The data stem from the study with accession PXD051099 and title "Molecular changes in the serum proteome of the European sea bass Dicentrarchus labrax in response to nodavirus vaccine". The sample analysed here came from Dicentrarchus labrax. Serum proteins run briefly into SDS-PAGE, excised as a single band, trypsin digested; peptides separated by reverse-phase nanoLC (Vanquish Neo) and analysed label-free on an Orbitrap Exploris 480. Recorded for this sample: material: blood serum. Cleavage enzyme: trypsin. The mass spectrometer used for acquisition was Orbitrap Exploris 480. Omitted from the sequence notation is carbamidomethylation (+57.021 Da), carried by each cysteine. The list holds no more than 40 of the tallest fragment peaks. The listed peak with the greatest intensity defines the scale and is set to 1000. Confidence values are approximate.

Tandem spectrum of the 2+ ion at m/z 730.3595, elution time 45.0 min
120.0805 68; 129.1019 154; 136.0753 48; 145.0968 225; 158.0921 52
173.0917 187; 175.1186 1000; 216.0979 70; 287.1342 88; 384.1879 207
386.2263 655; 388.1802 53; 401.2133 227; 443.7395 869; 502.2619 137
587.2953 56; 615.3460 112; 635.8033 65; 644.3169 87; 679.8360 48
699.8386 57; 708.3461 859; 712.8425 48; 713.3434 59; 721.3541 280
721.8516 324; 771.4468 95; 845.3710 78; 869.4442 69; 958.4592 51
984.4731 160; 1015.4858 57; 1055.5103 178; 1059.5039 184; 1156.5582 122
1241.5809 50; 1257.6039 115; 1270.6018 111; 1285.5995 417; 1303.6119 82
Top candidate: TANTADDRITPER (0.99)
Molecular formula: C58H98N20O24
Precursor error: -1.3 ppm
Share of listed intensity explained: 81%
Backbone bonds with an ion: 11 of 12
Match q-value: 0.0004
Source protein: Complement C3 (LOC127354389, A0A8C4HN87)
Protein positions: 423-435
Taxon: Dicentrarchus labrax
Measured neutral mass: 1458.704 Da
Residues whose order the peaks leave open: A5-D6
Annotation: {"175.1186": "y1", "443.7395": "y7++", "386.2263": "y6++", "1285.5995": "b12", "721.8516": "p-NH3++", "721.3541": "p-H2O++", "401.2133": "y3", "145.0968": "a2", "384.1879": "y3-NH3", "173.0917": "b2", "1059.5039": "b10", "1055.5103": "y9-NH3", "984.4731": "y8-NH3", "502.2619": "y4", "1156.5582": "b11", "1257.6039": "a12", "615.3460": "y5", "1270.6018": "y11-NH3", "771.4468": "y6", "287.1342": "b3", "644.3169": "y11++", "845.3710": "b8", "216.0979": "NT internal", "869.4442": "y7-NH3", "635.8033": "y11-NH3++", "587.2953": "y10++", "388.1802": "b4", "158.0921": "y1-NH3", "958.4592": "b9", "679.8360": "y12++"}